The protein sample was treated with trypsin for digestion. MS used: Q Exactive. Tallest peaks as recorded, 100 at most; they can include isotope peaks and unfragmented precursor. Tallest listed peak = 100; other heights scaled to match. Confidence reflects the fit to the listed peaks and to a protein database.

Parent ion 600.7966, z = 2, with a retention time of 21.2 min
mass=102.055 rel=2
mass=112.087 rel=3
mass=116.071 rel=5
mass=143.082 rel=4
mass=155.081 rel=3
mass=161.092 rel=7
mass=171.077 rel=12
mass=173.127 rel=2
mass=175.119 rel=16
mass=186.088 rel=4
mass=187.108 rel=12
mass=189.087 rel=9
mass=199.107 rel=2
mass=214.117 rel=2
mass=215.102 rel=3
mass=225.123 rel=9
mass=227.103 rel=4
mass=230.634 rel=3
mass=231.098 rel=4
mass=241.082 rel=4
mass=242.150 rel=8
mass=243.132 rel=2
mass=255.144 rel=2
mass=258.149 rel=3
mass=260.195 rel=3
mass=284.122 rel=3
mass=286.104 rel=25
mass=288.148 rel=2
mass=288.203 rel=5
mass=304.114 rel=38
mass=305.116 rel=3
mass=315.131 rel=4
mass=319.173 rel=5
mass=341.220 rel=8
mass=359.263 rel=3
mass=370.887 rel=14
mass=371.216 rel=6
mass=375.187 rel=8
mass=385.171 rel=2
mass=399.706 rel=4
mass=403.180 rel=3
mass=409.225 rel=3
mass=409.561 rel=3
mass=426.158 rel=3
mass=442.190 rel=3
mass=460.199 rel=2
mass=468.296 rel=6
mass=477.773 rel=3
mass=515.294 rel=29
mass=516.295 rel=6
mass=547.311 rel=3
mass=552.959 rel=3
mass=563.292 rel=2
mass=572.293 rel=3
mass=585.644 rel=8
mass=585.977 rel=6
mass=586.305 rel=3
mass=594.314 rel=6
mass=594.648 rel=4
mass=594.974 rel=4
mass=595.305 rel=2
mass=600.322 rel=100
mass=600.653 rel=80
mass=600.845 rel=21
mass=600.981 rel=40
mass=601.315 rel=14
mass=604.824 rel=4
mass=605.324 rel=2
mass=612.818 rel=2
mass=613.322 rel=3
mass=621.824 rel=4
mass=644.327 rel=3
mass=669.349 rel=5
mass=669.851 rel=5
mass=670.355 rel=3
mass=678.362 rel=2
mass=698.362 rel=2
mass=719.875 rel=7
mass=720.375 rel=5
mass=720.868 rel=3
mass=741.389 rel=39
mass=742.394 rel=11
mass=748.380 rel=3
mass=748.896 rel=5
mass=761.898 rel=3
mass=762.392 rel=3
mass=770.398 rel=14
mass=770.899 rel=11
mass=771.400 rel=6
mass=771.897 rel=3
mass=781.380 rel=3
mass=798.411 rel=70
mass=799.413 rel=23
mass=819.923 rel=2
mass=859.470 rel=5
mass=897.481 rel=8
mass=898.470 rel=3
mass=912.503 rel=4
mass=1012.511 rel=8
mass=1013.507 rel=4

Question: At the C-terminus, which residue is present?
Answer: Arginine [R].

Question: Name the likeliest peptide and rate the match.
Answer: STDVGPEPVSGR
Reliability: almost certain

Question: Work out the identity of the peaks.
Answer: y1 +R (175.119), y3 +SG (319.173), y5 +PV (515.294), y7 +PE (741.389), y8 +G (798.411), y8²⁺ (399.706), y9 +V (897.481), y10 +D (1012.511), b2 +ST (189.087), b3 +D (304.114), b4 +V (403.180), b5 +G (460.199), y8-NH3 (781.380), b2-H2O (171.077), b3-H2O (286.104), b4-H2O (385.171), b5-H2O (442.190), a2 (161.092), a4 (375.187), GP internal (155.081), VS internal (187.108), PE-CO internal (199.107), DV internal (215.102), PE internal (227.103), GPE internal (284.122), E immonium (102.055), R-NH3 immonium (112.087), b3 isotope (305.116), y5 isotope (516.295), y7 isotope (742.394), y8 isotope (799.413), y10 isotope (1013.507)